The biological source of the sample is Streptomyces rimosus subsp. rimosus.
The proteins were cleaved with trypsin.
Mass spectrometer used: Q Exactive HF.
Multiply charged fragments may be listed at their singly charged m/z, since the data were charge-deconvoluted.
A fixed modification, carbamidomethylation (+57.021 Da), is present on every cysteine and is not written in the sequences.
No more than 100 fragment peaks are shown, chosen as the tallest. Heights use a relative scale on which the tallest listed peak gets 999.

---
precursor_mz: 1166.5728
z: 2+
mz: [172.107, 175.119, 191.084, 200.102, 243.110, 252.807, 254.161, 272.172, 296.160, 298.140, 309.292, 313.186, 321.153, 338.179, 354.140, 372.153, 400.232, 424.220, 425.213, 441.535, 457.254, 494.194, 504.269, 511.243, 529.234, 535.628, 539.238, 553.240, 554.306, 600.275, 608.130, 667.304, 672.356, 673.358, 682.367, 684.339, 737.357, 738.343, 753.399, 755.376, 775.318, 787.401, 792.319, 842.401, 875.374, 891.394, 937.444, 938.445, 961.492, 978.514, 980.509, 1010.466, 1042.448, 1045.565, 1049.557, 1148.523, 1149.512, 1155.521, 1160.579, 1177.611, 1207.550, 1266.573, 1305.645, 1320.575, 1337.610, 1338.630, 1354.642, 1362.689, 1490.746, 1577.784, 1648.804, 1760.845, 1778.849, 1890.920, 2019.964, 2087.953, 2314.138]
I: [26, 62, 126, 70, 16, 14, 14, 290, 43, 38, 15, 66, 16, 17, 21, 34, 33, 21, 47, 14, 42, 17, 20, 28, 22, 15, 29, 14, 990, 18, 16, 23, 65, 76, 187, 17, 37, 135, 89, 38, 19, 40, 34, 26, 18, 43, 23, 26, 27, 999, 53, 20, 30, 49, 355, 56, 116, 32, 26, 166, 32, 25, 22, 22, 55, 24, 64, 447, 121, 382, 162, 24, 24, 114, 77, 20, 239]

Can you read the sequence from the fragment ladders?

The precursor sits at m/z 1166.5728 with charge 2+, so the neutral mass is 2331.131 Da.

The y ladder begins at 19.018 (water plus a proton) and is read from the C-terminus:
y1 175.119: +156.101 = R
y2 272.172: +97.053 = P
y3 400.232: +128.060 = Q
y4 457.254: +57.022 = G
y5 554.306: +97.052 = P
y6 682.367: +128.061 = Q
y7 753.399: +71.032 = A
y9 978.514: +225.115 = perhaps P + Q (order unknown)
y10 1049.557: +71.043 = A
y11 1177.611: +128.054 = Q
y13 1362.689: +185.078 = perhaps A + N, or G + Q (order unknown)
y14 1490.746: +128.057 = Q
y15 1577.784: +87.038 = S
y16 1648.804: +71.020 = A
y ion 1890.920: +242.116 = perhaps E + L/I, or N + Q (order unknown)
y ion 2019.964: +129.044 = E
Final y -> MH+: 312.17 = a gap (residues unknown)

Reading the b ions from the N-terminus, with a proton (1.007) as the start:
b2 200.102: +199.095 = perhaps A + Q (order unknown)
b3 313.186: +113.084 = L/I
b ion 684.339: +371.153 = a gap (residues unknown)
b ion 755.376: +71.037 = A
b ion 842.401: +87.025 = S
b ion 1354.642: +512.241 = a gap (residues unknown)
b ion 1778.849: +424.207 = a gap (residues unknown)

That gives [gap 199.095]LE[gap 242.116]ASQ[gap 185.078]QA[gap 225.115]AQPGQPR; these steps do not settle the rest. Read L as L or I.

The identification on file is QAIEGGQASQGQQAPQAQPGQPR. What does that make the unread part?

QA accounts for the 199.095 gap (calc. 199.096).
GGQ accounts for the 242.116 gap (calc. 242.102).
GQ accounts for the 185.078 gap (calc. 185.080).
PQ accounts for the 225.115 gap (calc. 225.111).
Total: 2331.132 Da calculated, 2331.131 Da from the precursor.

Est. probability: 99%
Fragment annotation: 172.107 -> a2; 175.119 -> y1; 200.102 -> b2; 243.110 -> internal GGQ; 254.161 -> y2-H2O; 272.172 -> y2; 296.160 -> b3-NH3; 313.186 -> b3; 372.153 -> internal EGGQ; 400.232 -> y3; 424.220 -> b4-H2O; 425.213 -> internal QQAP; 457.254 -> y4; 539.238 -> b6-NH3; 554.306 -> y5; 667.304 -> b7-NH3; 682.367 -> y6; 684.339 -> b7; 737.357 -> b8-H2O; 738.343 -> b8-NH3; 753.399 -> y7; 755.376 -> b8; 842.401 -> b9; 937.444 -> y19-NH3²⁺; 961.492 -> y9-NH3; 978.514 -> y9; 1049.557 -> y10; 1160.579 -> y11-NH3; 1177.611 -> y11; 1266.573 -> b13-NH3; 1337.610 -> b14-NH3; 1354.642 -> b14; 1362.689 -> y13; 1490.746 -> y14; 1577.784 -> y15; 1648.804 -> y16; 1760.845 -> b18-H2O; 1778.849 -> b18; 1890.920 -> y19; 2019.964 -> y20